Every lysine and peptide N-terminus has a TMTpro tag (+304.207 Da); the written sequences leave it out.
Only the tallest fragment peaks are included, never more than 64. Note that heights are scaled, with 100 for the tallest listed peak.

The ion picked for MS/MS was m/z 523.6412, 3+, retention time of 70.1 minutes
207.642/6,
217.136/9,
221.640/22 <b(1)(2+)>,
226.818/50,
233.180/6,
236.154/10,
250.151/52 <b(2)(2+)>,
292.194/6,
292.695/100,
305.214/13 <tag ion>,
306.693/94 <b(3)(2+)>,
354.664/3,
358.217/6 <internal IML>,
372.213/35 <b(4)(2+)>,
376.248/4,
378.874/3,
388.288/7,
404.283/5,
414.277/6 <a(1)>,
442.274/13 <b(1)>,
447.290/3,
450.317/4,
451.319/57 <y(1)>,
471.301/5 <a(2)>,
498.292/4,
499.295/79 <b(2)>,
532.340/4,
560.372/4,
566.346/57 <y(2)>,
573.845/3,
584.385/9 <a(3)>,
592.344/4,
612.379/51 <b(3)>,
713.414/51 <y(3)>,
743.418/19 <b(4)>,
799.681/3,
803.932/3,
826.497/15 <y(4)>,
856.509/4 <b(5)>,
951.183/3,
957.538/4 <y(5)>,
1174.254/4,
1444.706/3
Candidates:
1. HGIMLFDK: 0.99
Mods: only the fixed ones
Theoretical neutral mass: 1567.9042 Da
Mass error: -1.5 ppm
Explained intensity: 70%
Backbone bonds with an ion: 7 of 7
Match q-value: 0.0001
Observed mass: 1567.902 Da
Order not fixed by the main ion series: none

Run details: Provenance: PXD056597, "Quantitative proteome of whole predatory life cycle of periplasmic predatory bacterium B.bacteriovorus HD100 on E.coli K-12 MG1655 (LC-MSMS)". Taxonomy: Bdellovibrio bacteriovorus HD100. Conditions of this sample: strain: HD100 and K-12 MG1655; material: cell pellet; genotype: wild type; medium: Ca/HEPES buffer. Enzymatic digestion was performed using trypsin. For these measurements the instrument was Orbitrap Fusion Lumos.